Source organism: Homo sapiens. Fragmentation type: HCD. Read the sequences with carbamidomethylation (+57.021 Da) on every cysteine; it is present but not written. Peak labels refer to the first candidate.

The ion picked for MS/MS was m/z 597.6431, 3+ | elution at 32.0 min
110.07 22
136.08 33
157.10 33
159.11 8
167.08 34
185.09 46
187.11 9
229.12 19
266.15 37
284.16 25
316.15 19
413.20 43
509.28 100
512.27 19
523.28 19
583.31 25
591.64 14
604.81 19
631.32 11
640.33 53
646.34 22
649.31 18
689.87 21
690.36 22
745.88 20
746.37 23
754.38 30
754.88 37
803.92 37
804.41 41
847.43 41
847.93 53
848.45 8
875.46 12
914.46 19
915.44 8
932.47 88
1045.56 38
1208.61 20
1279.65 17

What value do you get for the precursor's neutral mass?
Evaluating 3 × (m/z − 1.00728) gives 1789.907 Da.

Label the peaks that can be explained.
immonium H at 110.07, immonium Y at 136.08, a2 at 157.10, int SV-CO at 159.11, b2-H2O at 167.08, b2 at 185.09, int SV at 187.11, int VE at 229.12, b3-H2O at 266.15, b3 at 284.16, int SVE at 316.15, b4 at 413.20, y4 at 509.28, b5 at 512.27, y9²⁺ at 523.28, b6 at 583.31, precursor-H2O³⁺ at 591.64, y10²⁺ at 604.81, y11-H2O²⁺ at 631.32, y11²⁺ at 640.33, y5 at 646.34, y12²⁺ at 689.87, y12²⁺+i at 690.36, y13-NH3²⁺ at 745.88, b7 at 746.37, b14²⁺ at 754.38, b14²⁺+i at 754.88, y14²⁺ at 803.92, y15²⁺ at 847.43, y15²⁺+i at 847.93, y7 at 875.46, y8-H2O at 914.46, y8-NH3 at 915.44, y8 at 932.47, y9 at 1045.56, y10 at 1208.61, y11 at 1279.65

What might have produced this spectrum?
PSVEVAYIGTQHPQHK (prob. 99%)

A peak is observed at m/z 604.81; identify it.
The identity of the m/z 604.81 peak is y10²⁺: the last 10 residues (YIGTQHPQHK), charge 2+.

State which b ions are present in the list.
b2, b3, b4, b5, b6, b7 and b14.

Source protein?
Trans-1,2-dihydrobenzene-1,2-diol dehydrogenase (DHDH, Q9UQ10), residues 65 to 80.